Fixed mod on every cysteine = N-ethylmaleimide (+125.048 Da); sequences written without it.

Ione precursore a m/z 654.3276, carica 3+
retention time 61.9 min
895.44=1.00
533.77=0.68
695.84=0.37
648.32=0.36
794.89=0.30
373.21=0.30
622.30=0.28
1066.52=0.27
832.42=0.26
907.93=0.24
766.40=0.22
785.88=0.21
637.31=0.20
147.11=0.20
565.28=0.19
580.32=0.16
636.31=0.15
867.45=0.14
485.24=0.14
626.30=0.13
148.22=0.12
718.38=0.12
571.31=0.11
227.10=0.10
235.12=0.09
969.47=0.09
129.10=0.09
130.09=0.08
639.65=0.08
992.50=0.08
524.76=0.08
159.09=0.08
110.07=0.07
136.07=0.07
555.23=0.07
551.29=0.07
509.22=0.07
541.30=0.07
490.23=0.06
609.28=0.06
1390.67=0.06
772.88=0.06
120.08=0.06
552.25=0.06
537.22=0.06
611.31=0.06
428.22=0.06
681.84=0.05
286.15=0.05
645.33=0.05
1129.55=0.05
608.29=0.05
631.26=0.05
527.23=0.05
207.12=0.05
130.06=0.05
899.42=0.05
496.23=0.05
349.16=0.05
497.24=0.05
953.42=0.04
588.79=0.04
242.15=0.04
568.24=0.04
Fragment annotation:
- 110.07: imm. H
- 120.08: imm. F
- 129.10: y1-H2O
- 130.09: y1-NH3
- 136.07: imm. Y
- 147.11: y1
- 159.09: imm. W
- 207.12: internal PH-CO
- 227.10: internal EP
- 235.12: internal PH
- 349.16: internal PHN
- 373.21: y3
- 485.24: y8²⁺
- 496.23: internal PHNF
- 524.76: y9-H2O²⁺
- 533.77: y9²⁺
- 565.28: b8²⁺
- 571.31: y5
- 580.32: b4
- 622.30: b9²⁺
- 648.32: p-H2O³⁺
- 695.84: b10²⁺
- 718.38: y6
- 766.40: b5
- 785.88: b12-H2O²⁺
- 794.89: b12²⁺
- 832.42: y7
- 867.45: a6
- 895.44: b6
- 899.42: b14-NH3²⁺
- 907.93: b14²⁺
- 969.47: y8
- 992.50: b7
- 1066.52: y9
- 1129.55: b8
- 1390.67: b10
Ranked matches:
  RYFLWEPHNFPTPEK 0.99
Mods: none; Calculated monoisotopic mass: 1959.9632 Da; Precursor error: -1.1 ppm; Cleavages seen: 9 of 14

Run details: The study covers Yarrowia lipolytica and Rhodotorula toruloides. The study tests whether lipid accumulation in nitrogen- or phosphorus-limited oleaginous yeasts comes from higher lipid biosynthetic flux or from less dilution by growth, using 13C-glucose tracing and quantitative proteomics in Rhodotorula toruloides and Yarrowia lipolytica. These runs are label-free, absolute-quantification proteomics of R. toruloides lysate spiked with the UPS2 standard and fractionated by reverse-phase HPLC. Recorded for this sample: strain: IFO0880; material: cells; method: label-free data-dependent acquisition, Orbitrap Fusion Lumos. Proteolysis was carried out with trypsin. How were the ions fragmented? By HCD.